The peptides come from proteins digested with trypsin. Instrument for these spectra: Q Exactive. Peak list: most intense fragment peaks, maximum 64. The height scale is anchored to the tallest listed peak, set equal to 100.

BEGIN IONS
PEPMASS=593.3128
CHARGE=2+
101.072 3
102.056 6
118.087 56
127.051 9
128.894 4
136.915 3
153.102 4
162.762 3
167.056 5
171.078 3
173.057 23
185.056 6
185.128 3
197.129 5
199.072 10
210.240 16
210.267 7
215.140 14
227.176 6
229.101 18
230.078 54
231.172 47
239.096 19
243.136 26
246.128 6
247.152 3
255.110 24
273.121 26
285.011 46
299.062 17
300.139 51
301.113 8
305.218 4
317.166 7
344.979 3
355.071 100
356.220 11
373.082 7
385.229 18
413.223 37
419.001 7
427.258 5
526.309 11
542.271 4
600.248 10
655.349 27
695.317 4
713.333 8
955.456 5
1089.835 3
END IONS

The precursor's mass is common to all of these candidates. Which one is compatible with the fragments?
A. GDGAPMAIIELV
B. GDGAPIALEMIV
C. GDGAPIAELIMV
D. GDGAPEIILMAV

Answer: A
Looking at matched b and y ions, we get 8 for A, 6 for B, 4 for C and 4 for D.

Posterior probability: 99%
Peak identities:
102.056: imm(E)
118.087: y1
173.057: b2
230.078: b3
231.172: y2
273.121: a4
300.139: int(APM)
301.113: b4
356.220: int(IIE)
413.223: int(PMAI)
427.258: int(AIIE)
526.309: int(PMAII)
600.248: b7
655.349: int(PMAIIE)
695.317: b8-H2O
713.333: b8
955.456: b10